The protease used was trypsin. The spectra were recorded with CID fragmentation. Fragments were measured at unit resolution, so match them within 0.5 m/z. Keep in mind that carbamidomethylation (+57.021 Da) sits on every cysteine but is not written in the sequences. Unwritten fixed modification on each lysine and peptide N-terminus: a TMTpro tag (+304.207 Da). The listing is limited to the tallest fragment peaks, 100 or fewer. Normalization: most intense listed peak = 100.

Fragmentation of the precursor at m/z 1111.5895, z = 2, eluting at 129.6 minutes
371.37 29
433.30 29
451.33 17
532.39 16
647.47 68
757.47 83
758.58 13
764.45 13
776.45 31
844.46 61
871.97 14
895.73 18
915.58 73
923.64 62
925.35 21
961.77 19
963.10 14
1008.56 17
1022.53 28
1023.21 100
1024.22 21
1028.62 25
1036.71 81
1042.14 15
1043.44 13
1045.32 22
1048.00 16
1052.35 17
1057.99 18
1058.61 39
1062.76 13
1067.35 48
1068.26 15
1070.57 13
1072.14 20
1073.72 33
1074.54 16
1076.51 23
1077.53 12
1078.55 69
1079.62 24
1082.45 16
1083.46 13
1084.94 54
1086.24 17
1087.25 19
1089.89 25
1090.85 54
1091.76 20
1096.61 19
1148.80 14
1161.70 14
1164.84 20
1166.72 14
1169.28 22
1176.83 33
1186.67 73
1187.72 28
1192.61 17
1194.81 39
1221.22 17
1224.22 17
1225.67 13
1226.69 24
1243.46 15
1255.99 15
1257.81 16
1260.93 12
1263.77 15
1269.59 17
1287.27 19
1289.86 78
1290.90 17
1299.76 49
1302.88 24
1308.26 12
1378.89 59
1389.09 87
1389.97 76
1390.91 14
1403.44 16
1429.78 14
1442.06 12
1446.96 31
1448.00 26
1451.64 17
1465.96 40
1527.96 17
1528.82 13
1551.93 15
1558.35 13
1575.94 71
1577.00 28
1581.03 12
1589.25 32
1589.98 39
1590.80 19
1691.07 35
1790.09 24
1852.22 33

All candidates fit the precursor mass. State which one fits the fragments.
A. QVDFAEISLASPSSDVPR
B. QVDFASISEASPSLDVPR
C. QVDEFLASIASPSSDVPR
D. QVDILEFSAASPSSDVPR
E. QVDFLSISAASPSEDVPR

C fits best. Count the b and y ions that match: 16 for A, 10 for B, 22 for C, 15 for D and 11 for E.

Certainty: almost certain
Fragment assignments: 371.37 y3 | 757.47 y7 | 844.46 y8 | 915.58 y9 | 1028.62 y10 | 1186.67 y12 | 1299.76 y13 | 1446.96 y14 | 1575.94 y15 | 1691.07 y16 | 1790.09 y17 | 433.30 b1 | 532.39 b2 | 647.47 b3 | 776.45 b4 | 923.64 b5 | 1036.71 b6 | 1194.81 b8 | 1378.89 b10 | 1465.96 b11 | 1176.83 b8-18 | 1289.86 b9-18 | 1166.72 a8 | 895.73 y17^2 or a5 | 1187.72 y12 iso1 | 1290.90 b9-18 iso1 | 1448.00 y14 iso1 | 1577.00 y15 iso1